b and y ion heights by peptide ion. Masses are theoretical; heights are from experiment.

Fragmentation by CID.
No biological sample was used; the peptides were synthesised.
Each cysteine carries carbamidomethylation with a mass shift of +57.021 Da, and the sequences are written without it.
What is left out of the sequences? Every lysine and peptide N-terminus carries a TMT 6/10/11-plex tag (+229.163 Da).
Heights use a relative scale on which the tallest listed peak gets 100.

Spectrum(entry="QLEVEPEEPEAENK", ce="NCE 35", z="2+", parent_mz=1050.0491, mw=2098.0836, peaks={
    358.229: (11, "b_1"),
    376.276: (3, "y_1"),
    471.313: (11, "b_2"),
    490.319: (12, "y_2"),
    600.355: (41, "b_3"),
    619.361: (5, "y_3"),
    690.398: (14, "y_4"),
    699.424: (34, "b_4"),
    700.841: (8, "y_10 2+"),
    819.441: (2, "y_5"),
    828.466: (97, "b_5"),
    916.494: (50, "y_6"),
    925.519: (2, "b_6"),
    1054.562: (2, "b_7"),
    1174.579: (3, "y_8"),
    1183.604: (28, "b_8"),
    1271.632: (100, "y_9"),
    1400.674: (21, "y_10"),
    1409.700: (7, "b_10"),
    1480.737: (3, "b_11"),
    1499.743: (19, "y_11"),
    1609.779: (7, "b_12"),
    1628.785: (6, "y_12"),
    1723.822: (3, "b_13"),
    1741.869: (8, "y_13")
})

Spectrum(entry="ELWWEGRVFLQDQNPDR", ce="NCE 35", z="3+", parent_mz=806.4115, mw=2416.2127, peaks={
    359.213: (5, "b_1"),
    387.199: (2, "y_3"),
    472.297: (5, "b_2"),
    501.242: (1, "y_4"),
    593.814: (6, "b_7 2+"),
    629.300: (35, "y_5"),
    643.348: (2, "b_8 2+"),
    658.376: (6, "b_3"),
    694.357: (1, "y_11 2+"),
    716.882: (5, "b_9 2+"),
    722.868: (44, "y_12 2+"),
    744.327: (4, "y_6"),
    773.424: (17, "b_10 2+"),
    787.390: (8, "y_13 2+"),
    837.454: (9, "b_11 2+"),
    844.456: (7, "b_4"),
    872.386: (4, "y_7"),
    880.429: (4, "y_14 2+"),
    894.967: (100, "b_12 2+"),
    958.996: (6, "b_13 2+"),
    973.498: (26, "b_5"),
    985.470: (4, "y_8"),
    1016.018: (18, "b_14 2+"),
    1030.520: (13, "b_6"),
    1064.544: (2, "b_15 2+"),
    1122.058: (22, "b_16 2+"),
    1132.538: (12, "y_9"),
    1231.607: (4, "y_10"),
    1432.757: (1, "b_9")
})

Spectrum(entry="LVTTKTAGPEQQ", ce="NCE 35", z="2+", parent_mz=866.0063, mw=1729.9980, peaks={
    275.135: (1, "y_2"),
    343.254: (23, "b_1"),
    442.323: (20, "b_2"),
    501.230: (23, "y_4"),
    543.370: (13, "b_3"),
    544.301: (1, "y_8 2+"),
    551.865: (20, "b_6 2+"),
    558.252: (14, "y_5"),
    587.384: (34, "b_7 2+"),
    615.895: (36, "b_8 2+"),
    629.289: (4, "y_6"),
    644.418: (6, "b_4"),
    664.421: (5, "b_9 2+"),
    694.883: (1, "y_11 2+"),
    728.942: (96, "b_10 2+"),
    730.337: (8, "y_7"),
    792.972: (100, "b_11 2+"),
    1001.676: (26, "b_5"),
    1087.594: (14, "y_8"),
    1102.724: (24, "b_6"),
    1173.761: (42, "b_7"),
    1188.642: (13, "y_9"),
    1230.782: (34, "b_8"),
    1289.690: (29, "y_10"),
    1388.758: (23, "y_11"),
    1456.878: (7, "b_10"),
    1584.936: (1, "b_11")
})